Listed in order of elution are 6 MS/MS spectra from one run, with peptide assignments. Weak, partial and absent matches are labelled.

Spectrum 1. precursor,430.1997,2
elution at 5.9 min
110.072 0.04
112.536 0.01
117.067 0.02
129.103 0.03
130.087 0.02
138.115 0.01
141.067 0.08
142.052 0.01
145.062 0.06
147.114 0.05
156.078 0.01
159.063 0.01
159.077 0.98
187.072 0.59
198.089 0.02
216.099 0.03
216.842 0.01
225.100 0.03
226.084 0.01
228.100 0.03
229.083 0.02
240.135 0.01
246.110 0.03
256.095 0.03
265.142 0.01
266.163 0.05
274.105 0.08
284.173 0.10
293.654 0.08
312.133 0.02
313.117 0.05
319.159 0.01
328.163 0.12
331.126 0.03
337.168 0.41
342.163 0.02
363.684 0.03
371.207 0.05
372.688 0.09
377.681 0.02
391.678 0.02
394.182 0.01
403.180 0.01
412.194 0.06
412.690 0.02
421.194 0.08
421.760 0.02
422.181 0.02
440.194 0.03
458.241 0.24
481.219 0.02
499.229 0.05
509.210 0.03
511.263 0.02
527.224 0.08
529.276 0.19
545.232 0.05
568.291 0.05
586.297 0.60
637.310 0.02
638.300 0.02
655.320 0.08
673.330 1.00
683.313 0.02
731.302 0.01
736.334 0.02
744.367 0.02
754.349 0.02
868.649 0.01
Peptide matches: {"DASGASSHK": "confident, 99%"}
PTMs: none
Precursor error: +2.0 ppm
Matched intensity: 87%
Assigned peaks: y7 (673.330) | a2 (159.077) | y6 (586.297) | b2 (187.072) | y7²⁺ (337.168) | y4 (458.241) | y5 (529.276) | y7-H2O²⁺ (328.163) | y2 (284.173) | y8²⁺ (372.688) | y7-H2O (655.320) | precursor-H2O²⁺ (421.194) | b3 (274.105) | y6²⁺ (293.654) | SG internal (145.062) | y3 (371.207) | y6-H2O (568.291) | y1 (147.114) | y2-H2O (266.163) | b4-H2O (313.117) | immonium H (110.072) | b3-H2O (256.095) | SH internal (225.100) | y1-H2O (129.103) | a3 (246.110) | b4 (331.126) | ASG internal (216.099) | y8-H2O²⁺ (363.684) | SSH internal (312.133) | y8 (744.367) | SG-CO internal (117.067) | ASG-H2O internal (198.089) | y5-H2O (511.263) | y1-NH3 (130.087) | y5²⁺ (265.142)

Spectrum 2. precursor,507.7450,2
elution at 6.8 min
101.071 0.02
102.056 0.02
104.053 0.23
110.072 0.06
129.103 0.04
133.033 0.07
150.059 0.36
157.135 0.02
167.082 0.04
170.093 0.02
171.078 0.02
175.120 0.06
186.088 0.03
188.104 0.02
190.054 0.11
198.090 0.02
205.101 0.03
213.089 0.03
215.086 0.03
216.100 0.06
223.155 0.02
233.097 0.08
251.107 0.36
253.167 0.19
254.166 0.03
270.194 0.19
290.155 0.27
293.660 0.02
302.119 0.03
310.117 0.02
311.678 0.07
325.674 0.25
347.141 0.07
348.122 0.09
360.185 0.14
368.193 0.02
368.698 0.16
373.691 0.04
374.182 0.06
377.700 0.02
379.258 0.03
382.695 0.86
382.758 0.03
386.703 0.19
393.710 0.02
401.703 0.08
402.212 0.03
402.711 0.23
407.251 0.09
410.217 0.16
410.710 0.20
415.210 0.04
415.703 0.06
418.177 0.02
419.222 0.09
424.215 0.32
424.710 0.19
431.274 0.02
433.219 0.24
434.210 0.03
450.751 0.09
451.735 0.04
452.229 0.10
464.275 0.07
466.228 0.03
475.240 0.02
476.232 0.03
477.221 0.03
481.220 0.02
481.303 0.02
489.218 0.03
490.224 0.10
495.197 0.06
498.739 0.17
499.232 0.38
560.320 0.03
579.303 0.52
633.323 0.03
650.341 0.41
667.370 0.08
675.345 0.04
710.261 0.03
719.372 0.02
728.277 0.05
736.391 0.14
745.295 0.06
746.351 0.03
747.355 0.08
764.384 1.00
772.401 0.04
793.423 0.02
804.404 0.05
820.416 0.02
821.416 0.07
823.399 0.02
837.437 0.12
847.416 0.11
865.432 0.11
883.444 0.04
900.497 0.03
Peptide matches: {"LRHGDANTM": "confident, 99%"}
PTMs: none
Precursor error: +4.1 ppm
Matched intensity: 69%
Assigned peaks: b7 (764.384) | b7²⁺ (382.695) | b5 (579.303) | b6 (650.341) | precursor-NH3²⁺ (499.232) | y1 (150.059) | y2 (251.107) | b8-H2O²⁺ (424.215) | b5²⁺ (290.155) | b6²⁺ (325.674) | b8²⁺ (433.219) | immonium M (104.053) | b8-NH3²⁺ (424.710) | b2-NH3 (253.167) | b2 (270.194) | precursor-H2O²⁺ (498.739) | a7 (736.391) | a8 (837.437) | b8-H2O (847.416) | b8 (865.432) | y3-NH3 (348.122) | b3 (407.251) | y2-H2O (233.097) | b7-NH3 (747.355) | b4 (464.275) | y3-H2O (347.141) | NT internal (216.100) | y7 (745.295) | b7-NH3²⁺ (374.182) | immonium H (110.072) | y7-NH3 (728.277) | b7-H2O²⁺ (373.691) | a3 (379.258) | AN internal (186.088) | y4-H2O (418.177) | HGD internal (310.117) | NT-H2O internal (198.090) | NT-CO internal (188.104)

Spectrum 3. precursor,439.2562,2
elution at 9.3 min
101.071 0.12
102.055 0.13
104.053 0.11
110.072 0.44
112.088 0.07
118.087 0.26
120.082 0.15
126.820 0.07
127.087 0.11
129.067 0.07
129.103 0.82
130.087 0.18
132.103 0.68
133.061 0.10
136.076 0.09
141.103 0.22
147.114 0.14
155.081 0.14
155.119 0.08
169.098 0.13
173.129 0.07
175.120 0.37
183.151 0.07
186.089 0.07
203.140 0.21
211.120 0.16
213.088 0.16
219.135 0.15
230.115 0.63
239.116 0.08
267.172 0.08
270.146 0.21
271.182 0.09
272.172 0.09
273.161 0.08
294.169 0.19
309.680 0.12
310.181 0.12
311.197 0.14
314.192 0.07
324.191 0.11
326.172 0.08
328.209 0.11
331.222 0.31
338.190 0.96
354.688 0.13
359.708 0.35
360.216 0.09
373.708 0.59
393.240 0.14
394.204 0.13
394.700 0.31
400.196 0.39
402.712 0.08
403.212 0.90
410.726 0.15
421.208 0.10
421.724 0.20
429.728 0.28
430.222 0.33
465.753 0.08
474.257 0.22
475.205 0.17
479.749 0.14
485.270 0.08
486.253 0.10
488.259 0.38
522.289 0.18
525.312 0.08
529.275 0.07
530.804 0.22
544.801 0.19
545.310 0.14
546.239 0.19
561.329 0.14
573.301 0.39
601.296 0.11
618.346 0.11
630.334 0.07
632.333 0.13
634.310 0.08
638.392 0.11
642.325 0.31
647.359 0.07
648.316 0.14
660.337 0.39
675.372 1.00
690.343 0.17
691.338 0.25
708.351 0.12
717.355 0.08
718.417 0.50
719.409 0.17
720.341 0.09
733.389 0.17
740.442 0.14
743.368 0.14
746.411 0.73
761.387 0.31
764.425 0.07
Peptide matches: {"HRVPAGGAL": "confident, 98%"}
PTMs: none
Precursor error: +5.5 ppm
Matched intensity: 29%
Assigned peaks: b7 (675.372) | b7²⁺ (338.190) | b8 (746.411) | y1 (132.103) | b8²⁺ (373.708) | a8 (718.417) | immonium H (110.072) | y2 (203.140) | b2 (294.169) | b3 (393.240) | y8 (740.442) | b5 (561.329) | b6²⁺ (309.680) | b6 (618.346) | y6 (485.270) | immonium R-NH3 (112.088) | AGG internal (186.089)

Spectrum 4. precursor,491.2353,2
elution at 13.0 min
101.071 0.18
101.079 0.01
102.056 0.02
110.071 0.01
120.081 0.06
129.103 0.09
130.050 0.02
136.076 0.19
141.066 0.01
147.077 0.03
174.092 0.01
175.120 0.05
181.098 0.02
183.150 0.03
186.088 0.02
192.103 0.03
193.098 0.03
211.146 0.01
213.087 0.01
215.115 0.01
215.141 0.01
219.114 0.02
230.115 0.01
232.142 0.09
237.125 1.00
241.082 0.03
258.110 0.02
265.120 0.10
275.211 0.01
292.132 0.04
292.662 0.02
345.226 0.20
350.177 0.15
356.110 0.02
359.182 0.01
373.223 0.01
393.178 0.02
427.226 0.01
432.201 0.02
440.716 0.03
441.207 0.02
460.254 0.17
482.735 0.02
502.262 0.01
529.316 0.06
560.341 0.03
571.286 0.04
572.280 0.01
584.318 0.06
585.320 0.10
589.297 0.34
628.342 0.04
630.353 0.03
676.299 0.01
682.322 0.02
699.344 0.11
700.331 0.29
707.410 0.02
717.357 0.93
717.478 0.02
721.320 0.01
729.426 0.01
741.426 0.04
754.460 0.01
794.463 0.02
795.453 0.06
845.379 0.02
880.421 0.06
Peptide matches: {"TYQEDLGR": "fairly confident, 90%"}
PTMs: none
Precursor error: -0.3 ppm
Matched intensity: 78%
Assigned peaks: a2 (237.125) | y6 (717.357) | y5 (589.297) | y6-NH3 (700.331) | y3 (345.226) | immonium Y (136.076) | immonium Q (101.071) | y4 (460.254) | y6-H2O²⁺ (350.177) | y6-H2O (699.344) | b2 (265.120) | y2 (232.142) | y7 (880.421) | y1 (175.120) | y5-H2O (571.286) | YQ internal (292.132) | y7²⁺ (440.716) | y7-NH3²⁺ (432.201) | b3 (393.178) | QE internal (258.110) | immonium E (102.056) | y6²⁺ (359.182) | y2-NH3 (215.115) | QE-CO internal (230.115)

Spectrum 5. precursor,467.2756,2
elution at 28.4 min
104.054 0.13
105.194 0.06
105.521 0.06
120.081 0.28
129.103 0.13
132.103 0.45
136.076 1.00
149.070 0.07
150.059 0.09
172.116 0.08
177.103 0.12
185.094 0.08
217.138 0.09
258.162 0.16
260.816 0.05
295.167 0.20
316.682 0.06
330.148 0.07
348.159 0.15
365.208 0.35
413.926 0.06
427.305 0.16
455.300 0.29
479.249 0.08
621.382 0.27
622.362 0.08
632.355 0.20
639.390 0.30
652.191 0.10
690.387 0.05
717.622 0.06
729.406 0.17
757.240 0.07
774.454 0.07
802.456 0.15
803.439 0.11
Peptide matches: {"KVNIPSYL": "tentative, 45%"}
Assigned peaks: immonium Y (136.076) | y1 (132.103) | b6 (639.390) | b4 (455.300) | b6-H2O (621.382) | y2 (295.167) | a4 (427.305) | b7 (802.456) | PSY internal (348.159) | y4 (479.249) | b6-NH3 (622.362) | PS internal (185.094) | a7 (774.454) | PSY-H2O internal (330.148)

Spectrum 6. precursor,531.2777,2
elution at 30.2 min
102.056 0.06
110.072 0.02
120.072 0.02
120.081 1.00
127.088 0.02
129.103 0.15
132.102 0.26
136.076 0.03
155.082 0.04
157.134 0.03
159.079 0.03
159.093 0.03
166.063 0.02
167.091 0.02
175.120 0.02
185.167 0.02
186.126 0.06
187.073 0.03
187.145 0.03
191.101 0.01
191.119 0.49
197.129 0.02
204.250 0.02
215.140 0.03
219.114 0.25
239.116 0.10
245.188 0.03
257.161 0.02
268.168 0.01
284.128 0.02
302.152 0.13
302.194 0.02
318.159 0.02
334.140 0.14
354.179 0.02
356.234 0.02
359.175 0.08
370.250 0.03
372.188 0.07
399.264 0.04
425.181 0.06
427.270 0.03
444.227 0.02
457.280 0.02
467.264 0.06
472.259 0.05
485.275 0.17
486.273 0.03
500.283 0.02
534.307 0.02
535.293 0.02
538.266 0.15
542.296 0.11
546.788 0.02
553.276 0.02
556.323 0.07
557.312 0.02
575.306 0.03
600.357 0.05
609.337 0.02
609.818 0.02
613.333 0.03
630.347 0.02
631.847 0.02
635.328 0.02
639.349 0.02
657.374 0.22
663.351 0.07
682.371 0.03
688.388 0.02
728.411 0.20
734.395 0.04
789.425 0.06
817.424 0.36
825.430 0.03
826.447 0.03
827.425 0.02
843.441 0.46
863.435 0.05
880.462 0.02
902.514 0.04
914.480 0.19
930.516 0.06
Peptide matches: {"FADAGKIGPW": "confident, 99%"}
PTMs: none
Precursor error: +6.3 ppm
Matched intensity: 56%
Assigned peaks: immonium F (120.081) | a2 (191.119) | y8 (843.441) | b2 (219.114) | y6 (657.374) | y7 (728.411) | y9 (914.480) | b3 (334.140) | y2 (302.152) | y3 (359.175) | b8-NH3²⁺ (372.188) | GK internal (186.126) | y4 (472.259) | y5 (600.357) | GP internal (155.082) | immonium W (159.093) | AD-CO internal (159.079) | AGKI internal (370.250) | AD internal (187.073) | y8-H2O (825.430) | GKIG internal (356.234) | AGK internal (257.161) | GP-CO internal (127.088) | IGP internal (268.168)

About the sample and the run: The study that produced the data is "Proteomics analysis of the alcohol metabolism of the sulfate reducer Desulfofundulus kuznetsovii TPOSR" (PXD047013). The sample is from Desulfofundulus sp. TPOSR. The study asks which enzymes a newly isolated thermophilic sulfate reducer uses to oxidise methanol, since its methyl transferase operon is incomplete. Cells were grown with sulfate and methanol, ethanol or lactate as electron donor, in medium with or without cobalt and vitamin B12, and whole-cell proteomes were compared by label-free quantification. The digest was prepared with trypsin. Recorded with HCD fragmentation (instrument: Orbitrap Exploris 480).